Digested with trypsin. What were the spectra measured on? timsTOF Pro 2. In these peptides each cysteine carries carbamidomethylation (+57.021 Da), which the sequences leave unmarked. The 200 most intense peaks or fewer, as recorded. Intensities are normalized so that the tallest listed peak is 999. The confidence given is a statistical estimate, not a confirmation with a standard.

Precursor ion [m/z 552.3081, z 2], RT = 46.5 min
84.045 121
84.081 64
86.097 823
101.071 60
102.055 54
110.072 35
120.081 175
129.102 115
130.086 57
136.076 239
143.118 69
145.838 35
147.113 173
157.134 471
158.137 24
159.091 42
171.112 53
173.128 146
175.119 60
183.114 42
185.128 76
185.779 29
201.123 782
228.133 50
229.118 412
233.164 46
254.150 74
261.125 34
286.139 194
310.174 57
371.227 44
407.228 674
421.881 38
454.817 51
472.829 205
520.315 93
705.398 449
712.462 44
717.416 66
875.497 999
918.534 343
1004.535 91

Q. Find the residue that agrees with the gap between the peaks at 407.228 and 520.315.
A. Difference 113.087, in line with leucine or isoleucine (L/I) (residue mass 113.084).

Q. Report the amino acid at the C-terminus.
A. K (lysine).

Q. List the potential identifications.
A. VEGLGQLPYK (0.99)

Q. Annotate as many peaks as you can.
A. 84.045 E-H2O immonium, 84.081 K-NH3 immonium, 86.097 L/I immonium, 101.071 Q immonium, 102.055 E immonium, 129.102 y1-H2O, 130.086 y1-NH3, 136.076 Y immonium, 143.118 internal-GL-CO, 147.113 y1, 171.112 internal-GL, 201.123 a2, 228.133 internal-GLG, 229.118 b2, 261.125 internal-PY, 286.139 b3, 310.174 y2, 407.228 y3, 520.315 y4, 705.398 y6, 875.497 y8, 1004.535 y9